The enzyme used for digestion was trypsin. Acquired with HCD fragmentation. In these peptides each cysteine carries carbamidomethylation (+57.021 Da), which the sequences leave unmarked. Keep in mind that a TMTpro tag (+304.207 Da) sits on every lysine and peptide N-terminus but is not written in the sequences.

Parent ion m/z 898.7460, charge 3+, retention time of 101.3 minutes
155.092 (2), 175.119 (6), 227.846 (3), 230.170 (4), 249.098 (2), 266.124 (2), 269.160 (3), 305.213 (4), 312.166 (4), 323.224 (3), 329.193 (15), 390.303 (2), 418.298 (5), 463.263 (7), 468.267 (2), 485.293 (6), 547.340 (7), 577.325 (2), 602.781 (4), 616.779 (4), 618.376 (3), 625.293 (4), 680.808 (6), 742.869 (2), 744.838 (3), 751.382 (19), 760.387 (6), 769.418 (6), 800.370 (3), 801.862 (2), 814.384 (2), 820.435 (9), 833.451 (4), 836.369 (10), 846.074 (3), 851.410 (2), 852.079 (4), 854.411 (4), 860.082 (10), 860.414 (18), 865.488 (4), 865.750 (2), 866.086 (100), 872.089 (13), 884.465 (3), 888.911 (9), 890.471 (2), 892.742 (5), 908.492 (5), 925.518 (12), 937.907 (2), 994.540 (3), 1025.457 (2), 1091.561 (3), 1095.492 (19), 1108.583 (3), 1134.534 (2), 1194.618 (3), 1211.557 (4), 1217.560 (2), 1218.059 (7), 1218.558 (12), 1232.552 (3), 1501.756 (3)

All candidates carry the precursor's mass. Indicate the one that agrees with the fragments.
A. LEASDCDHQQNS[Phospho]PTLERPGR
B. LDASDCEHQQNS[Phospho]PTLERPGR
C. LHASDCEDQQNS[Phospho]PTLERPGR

LEASDCDHQQNS[Phospho]PTLERPGR, option A. Per candidate, the matched b and y ions number 17 for A, 13 for B and 11 for C.

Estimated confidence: 0.99
Identified fragments: 866.086 -> prec-H3PO4 3+ | 1095.492 -> b7 | 751.382 -> y13-H3PO4 2+ | 329.193 -> y3 | 925.518 -> y8 | 836.369 -> b12-H3PO4 2+ | 820.435 -> b5 | 888.911 -> y15-H3PO4 2+ | 463.263 -> y8 2+ | 547.340 -> b2 | 175.119 -> y1 | 680.808 -> b9 2+ | 485.293 -> y4 | 908.492 -> y8-NH3 | 418.298 -> b1 | 892.742 -> prec-H2O 3+ | 305.213 -> intact tag | 312.166 -> y3-NH3 | 616.779 -> b8 2+ | 1232.552 -> b8 | 800.370 -> y13 2+ | 744.838 -> b10 2+ | 618.376 -> b3 | 1501.756 -> y13-H3PO4 | 1108.583 -> y10-H3PO4 | 994.540 -> y9-H3PO4 | 266.124 -> int(HQ) | 1025.457 -> y18-H3PO4 2+ | 468.267 -> y4-NH3 | 801.862 -> b11 2+ | 390.303 -> a1 | 937.907 -> y15 2+ | 1134.534 -> b17-H3PO4 2+